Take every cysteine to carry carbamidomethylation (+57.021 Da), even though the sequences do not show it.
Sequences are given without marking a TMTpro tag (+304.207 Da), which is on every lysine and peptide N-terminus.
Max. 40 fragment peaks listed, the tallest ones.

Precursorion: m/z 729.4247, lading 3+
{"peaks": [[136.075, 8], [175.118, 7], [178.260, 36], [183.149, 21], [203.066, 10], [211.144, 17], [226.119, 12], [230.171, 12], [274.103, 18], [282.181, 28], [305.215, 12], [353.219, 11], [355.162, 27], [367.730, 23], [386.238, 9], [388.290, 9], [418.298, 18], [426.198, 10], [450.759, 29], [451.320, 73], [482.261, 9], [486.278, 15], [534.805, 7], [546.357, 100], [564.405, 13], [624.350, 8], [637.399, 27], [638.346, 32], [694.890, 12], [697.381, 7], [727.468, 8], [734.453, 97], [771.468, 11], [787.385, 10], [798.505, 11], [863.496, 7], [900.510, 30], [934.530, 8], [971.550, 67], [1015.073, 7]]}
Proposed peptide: LQPQEAPLAAEPWK
Posterior probability: 99%
Close rivals: none
Molecular formula: C89[13C]14H162N20[15N]4O27; Mass error: +6.0 ppm; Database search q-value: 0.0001; Organism: Mus musculus; Precursor neutral mass: 2185.252 Da
Ion assignments: 451.320 [y1], 637.399 [y2], 734.453 [y3], 367.730 [y3^2], 863.496 [y4], 934.530 [y5], 418.298 [b1], 546.357 [b2], 771.468 [b4], 900.510 [b5], 971.550 [b6], 183.149 [internal PL-28], 211.144 [internal PL], 226.119 [internal QP], 282.181 [internal APL], 353.219 [internal APLA], 355.162 [internal PQE], 426.198 [internal PQEA], 482.261 [internal PLAAE], 305.215 [tag ion]

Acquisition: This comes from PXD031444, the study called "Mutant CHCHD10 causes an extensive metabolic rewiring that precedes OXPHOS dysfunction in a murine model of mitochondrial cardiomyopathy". Sample from Mus musculus. Sample conditions: material: heart. Digestion protease: trypsin. The instrument was Orbitrap Fusion Lumos, and the fragmentation method was HCD.